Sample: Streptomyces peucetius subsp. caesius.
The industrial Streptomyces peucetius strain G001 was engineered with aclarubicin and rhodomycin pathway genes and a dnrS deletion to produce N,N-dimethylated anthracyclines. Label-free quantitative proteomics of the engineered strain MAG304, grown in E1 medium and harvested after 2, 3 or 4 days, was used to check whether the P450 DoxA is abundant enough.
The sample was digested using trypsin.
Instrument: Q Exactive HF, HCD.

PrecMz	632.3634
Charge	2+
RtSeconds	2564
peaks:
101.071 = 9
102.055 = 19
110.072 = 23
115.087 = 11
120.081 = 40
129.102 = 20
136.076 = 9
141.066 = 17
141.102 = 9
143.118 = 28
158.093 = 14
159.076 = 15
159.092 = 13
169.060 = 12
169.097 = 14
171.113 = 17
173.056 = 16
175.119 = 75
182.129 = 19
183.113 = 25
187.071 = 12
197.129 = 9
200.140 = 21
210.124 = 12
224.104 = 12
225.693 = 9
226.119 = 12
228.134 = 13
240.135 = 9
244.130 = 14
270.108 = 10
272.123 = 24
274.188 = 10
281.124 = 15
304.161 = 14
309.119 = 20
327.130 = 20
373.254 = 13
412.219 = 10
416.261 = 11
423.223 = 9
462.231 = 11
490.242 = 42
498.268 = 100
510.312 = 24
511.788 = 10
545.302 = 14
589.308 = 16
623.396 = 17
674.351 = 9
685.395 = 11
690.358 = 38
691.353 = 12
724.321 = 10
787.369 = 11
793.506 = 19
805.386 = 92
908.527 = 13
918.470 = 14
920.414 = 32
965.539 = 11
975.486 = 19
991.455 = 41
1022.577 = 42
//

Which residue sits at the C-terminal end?
That is arginine (R).

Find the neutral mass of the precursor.
1262.712 Da [(m/z − 1.00728) × 2].

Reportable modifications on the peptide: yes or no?
Nope.

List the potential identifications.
{"AGIGGDGLLHVVR": 0.99}

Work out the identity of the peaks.
a2: 101.071
H immonium: 110.072
y1-NH3: 158.093
y1: 175.119
internal GIG: 228.134
y2: 274.188
y3: 373.254
y4: 510.312
y10^2: 511.788
b12^2: 545.302
y5: 623.396
y7: 793.506
y8: 908.527
y9: 965.539
y10: 1022.577

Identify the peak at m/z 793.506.
The ion y7 accounts for m/z 793.506: the last 7 residues (GLLHVVR), charge 1+.

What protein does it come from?
Diaminopimelate epimerase (dapF, A0ABY6IFA7), residues 49 to 61.

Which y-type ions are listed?
y1, y2, y3, y4, y5, y7, y8, y9 and y10.